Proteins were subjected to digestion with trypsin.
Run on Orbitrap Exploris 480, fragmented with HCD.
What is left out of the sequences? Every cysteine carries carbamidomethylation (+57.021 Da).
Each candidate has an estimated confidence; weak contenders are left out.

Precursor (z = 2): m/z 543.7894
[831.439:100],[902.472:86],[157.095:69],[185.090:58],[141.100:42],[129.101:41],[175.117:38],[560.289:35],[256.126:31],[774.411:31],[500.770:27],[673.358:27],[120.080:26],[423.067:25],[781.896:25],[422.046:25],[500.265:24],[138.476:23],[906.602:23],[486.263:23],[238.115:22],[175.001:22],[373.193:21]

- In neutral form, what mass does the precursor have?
  1085.564 Da [(m/z − 1.00728) × 2].

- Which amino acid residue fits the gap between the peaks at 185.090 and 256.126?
  Gap 71.036: alanine (A), residue mass 71.037.

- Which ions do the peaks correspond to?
  - 175.117: y_1
- 560.289: y_4
- 774.411: y_6
- 831.439: y_7
- 902.472: y_8
- 500.265: y_9^2
- 185.090: b_2
- 256.126: b_3
- 238.115: b_3-18
- 157.095: a_2
- 120.080: immonium F
- 500.770: y_9^2 iso1

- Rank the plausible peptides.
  {"SPAGTLTFHR": "99%"}

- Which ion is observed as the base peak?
  mz=831.439; ion=y_7; description=the last 7 residues (GTLTFHR), charge 1+